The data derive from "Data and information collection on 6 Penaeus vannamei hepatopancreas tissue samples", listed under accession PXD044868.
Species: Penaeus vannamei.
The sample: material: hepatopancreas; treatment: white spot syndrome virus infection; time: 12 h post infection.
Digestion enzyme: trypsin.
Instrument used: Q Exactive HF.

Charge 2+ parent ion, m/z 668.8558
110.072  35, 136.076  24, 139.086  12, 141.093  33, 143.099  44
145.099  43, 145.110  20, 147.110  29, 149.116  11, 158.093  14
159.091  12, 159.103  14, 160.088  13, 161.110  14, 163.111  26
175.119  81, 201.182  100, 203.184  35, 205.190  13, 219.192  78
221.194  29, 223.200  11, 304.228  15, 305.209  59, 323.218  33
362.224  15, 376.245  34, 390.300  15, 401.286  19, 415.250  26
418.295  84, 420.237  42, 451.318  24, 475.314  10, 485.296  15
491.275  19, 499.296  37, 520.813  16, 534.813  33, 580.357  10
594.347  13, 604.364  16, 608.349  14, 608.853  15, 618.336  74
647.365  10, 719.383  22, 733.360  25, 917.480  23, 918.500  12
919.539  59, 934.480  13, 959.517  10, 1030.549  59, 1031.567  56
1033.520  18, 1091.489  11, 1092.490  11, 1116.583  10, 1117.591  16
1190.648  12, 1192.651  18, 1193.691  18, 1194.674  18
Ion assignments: [(175.119, "y1 +R"), (618.336, "y5"), (733.360, "y6 +N[Deamidated]"), (917.480, "y8 +AI"), (420.237, "b1 +[iTRAQ8plex]-D"), (491.275, "b2 +A"), (604.364, "b3 +I"), (719.383, "b4 +N[Deamidated]"), (158.093, "y1-NH3"), (159.091, "immonium W")]
Candidate: [iTRAQ8plex]-DAIN[Deamidated]AWVSR - 50%; alternatively [iTRAQ8plex]-DALDSVWAR - 45%
Different peptides fit this precursor.
Precursor neutral mass: 1335.697 Da